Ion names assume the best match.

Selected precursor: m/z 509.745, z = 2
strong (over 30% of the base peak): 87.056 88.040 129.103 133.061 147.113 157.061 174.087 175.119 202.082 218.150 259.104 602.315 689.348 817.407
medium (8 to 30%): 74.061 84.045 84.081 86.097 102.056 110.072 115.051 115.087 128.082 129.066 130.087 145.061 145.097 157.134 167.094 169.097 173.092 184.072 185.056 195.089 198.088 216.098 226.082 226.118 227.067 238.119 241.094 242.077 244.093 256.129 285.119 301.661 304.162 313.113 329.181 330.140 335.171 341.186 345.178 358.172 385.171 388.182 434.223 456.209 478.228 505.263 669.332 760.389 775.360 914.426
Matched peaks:
mz,ion
147.113,y1
218.150,y2
434.223,y4
505.263,y5
602.315,y6
301.661,y6++
689.348,y7
345.178,y7++
760.389,y8
817.407,y9
202.082,b2
259.104,b3
330.140,b4
129.103,y1-H2O
130.087,y1-NH3
329.181,y3-H2O
184.072,b2-H2O
185.056,b2-NH3
241.094,b3-H2O
242.077,b3-NH3
313.113,b4-NH3
87.056,a1
174.087,a2
129.066,int(GA)
145.061,int(SG)
169.097,int(PA)
198.088,int(SGA-H2O)
216.098,int(SGA)
238.119,int(ASP-H2O)
256.129,int(ASP)
385.171,int(PASE)
456.209,int(PASEA)
84.045,imm(E-H2O)
84.081,imm(K-NH3)
102.056,imm(E)
Rank 1: NSGASPASEAK
P(correct): 0.99
Modifications: none; Formula: C40H67N13O18; Theoretical neutral mass: 1017.4727 Da; Matched intensity: 62%; Bond coverage: 8 of 10; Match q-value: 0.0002; Protein match: GDP-fucose transporter (nstp-10, Q968A5); Protein positions: 335-345; Species: Caenorhabditis elegans; Residues whose order the peaks leave open: N1-S2, S8-E9

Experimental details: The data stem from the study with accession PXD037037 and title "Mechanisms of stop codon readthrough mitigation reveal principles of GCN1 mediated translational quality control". The study's record names Caenorhabditis elegans and Homo sapiens. The proteins underwent trypsin digestion. Fragmentation was carried out by HCD, with Q Exactive HF as the instrument.